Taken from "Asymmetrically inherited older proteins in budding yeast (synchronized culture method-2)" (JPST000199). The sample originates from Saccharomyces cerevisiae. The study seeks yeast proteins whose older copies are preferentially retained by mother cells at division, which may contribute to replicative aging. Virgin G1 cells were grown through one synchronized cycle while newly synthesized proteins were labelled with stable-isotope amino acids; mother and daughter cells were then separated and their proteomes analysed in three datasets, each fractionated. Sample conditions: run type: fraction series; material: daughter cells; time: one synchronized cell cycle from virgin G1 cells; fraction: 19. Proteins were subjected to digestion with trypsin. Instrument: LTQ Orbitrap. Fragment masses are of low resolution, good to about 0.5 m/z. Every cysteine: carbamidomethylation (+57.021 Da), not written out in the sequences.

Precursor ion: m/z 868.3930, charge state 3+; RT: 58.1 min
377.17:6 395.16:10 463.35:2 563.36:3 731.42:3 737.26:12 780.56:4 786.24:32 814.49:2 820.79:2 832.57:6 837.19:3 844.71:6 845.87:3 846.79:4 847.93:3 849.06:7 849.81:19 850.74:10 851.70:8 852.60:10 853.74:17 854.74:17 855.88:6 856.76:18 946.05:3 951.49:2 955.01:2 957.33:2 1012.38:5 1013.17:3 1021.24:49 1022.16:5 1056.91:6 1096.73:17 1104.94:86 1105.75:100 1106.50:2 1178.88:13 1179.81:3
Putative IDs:
* CSFPAPSNSQIHTANSNNNVNSSR	high, 90%
Modified residues: only the fixed ones
Molecular formula: C104H163N37O40S
Theoretical neutral mass: 2602.1579 Da
Mass error: -0.3 ppm
Explained intensity: 42%
Bonds covered: 4 of 23
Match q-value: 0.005
Peak identities: y21^2 at 1104.94, y19^2 at 1021.24, y22^3 at 786.24, y22^2 at 1178.88, y21^3 at 737.26, b3 at 395.16, b3-18 at 377.17, b5 at 563.36, y4 at 463.35